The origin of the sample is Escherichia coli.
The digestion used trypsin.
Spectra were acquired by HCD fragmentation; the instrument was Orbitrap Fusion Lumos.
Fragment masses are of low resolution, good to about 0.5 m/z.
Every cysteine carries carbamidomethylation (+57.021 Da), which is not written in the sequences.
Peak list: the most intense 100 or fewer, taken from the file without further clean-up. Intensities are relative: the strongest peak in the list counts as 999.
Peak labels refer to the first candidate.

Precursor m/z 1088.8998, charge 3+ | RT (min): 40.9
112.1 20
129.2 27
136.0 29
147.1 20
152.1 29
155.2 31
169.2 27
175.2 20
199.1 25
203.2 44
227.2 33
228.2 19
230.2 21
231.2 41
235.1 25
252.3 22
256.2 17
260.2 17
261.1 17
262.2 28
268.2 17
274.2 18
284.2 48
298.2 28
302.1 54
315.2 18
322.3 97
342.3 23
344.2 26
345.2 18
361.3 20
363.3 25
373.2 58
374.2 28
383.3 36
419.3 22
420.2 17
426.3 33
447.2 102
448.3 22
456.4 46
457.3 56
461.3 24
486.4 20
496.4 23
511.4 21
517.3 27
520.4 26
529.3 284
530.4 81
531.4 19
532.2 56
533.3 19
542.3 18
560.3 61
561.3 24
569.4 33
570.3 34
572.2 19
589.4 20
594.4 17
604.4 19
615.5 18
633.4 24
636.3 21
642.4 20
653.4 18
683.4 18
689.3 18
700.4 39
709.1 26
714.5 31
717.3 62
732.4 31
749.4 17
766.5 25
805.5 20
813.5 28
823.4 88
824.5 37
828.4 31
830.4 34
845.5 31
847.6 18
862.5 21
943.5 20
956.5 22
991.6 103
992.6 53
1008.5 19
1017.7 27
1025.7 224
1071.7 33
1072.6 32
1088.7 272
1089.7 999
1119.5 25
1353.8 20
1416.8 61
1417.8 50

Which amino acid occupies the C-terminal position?
Lysine [K].

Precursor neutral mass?
Result 3263.678 Da; calc: (m/z − 1.00728) × 3.

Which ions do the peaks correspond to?
147.1 is y1+ | 461.3 is y3+ | 589.4 is y4+ | 823.4 is y6+ | 991.6 is y8+ | 496.4 is y8++ | 1119.5 is y9+ | 560.3 is y9++ | 1416.8 is y12+ | 709.1 is y12++ | 956.5 is y17++ | 231.2 is b2+ | 302.1 is b3+ | 373.2 is b4+ | 486.4 is b5+ | 615.5 is b6+ | 1353.8 is b12+ | 129.2 is y1-H2O+ | 805.5 is y6-H2O+ | 284.2 is b3-H2O+ | 203.2 is a2+ | 274.2 is a3+ | 824.5 is y6+ 13C | 992.6 is y8+ 13C | 1417.8 is y12+ 13C

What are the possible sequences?
VMAAIEEEPVRQPATLIPEAQPAPHQWQK
Posterior probability: 99%